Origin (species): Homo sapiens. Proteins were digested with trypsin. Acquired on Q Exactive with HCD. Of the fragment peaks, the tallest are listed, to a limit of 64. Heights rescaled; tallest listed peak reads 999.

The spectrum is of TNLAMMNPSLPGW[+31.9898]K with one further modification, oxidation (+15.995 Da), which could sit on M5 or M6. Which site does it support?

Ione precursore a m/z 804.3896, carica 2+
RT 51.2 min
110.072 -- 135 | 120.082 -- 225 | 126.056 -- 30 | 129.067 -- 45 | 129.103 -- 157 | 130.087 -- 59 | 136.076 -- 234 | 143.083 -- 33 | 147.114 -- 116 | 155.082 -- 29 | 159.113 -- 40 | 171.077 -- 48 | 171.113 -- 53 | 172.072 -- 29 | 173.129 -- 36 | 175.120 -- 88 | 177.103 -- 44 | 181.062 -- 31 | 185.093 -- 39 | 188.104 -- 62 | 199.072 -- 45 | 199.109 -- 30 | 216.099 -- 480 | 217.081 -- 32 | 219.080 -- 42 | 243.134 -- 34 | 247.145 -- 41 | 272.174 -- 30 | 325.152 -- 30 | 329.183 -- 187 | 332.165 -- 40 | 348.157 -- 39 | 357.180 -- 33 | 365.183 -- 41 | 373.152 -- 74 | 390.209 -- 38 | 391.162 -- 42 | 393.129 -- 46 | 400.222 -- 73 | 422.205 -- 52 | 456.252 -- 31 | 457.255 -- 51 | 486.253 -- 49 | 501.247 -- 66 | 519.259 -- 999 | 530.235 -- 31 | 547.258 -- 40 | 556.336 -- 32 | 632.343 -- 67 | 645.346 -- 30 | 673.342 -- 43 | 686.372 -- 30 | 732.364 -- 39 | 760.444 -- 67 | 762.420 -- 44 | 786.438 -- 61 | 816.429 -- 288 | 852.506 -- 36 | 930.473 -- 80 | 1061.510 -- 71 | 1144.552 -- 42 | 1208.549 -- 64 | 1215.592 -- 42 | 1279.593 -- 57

With the modification on M5 there is a fit to b5 at 547.258 and y9 at 1061.510; with it on M6 there is not. The modification sits at M5, so the peptide is TNLAM[+15.9949]MNPSLPGW[+31.9898]K.

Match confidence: fairly confident, 90%
Matched peaks:
* 129.10 = y1-H2O
* 130.09 = y1-NH3
* 147.11 = y1
* 155.08 = int(PG)
* 185.09 = int(PS)
* 188.10 = a2
* 199.07 = b2-NH3
* 216.10 = b2
* 219.08 = int(AM[+15.9949])
* 329.18 = b3
* 332.17 = int(LAM[+15.9949])
* 348.16 = y2-NH3
* 365.18 = y2
* 373.15 = int(PGW[+31.9898])
* 393.13 = int(M[+15.9949]MN)
* 400.22 = b4
* 422.21 = y3
* 501.25 = y4-H2O
* 519.26 = y4
* 530.24 = b5-NH3
* 547.26 = b5
* 632.34 = y5
* 816.43 = y7
* 930.47 = y8
* 1061.51 = y9
* 1144.55 = y10-CH4SO
* 1208.55 = y10
* 1215.59 = y11-CH4SO
* 1279.59 = y11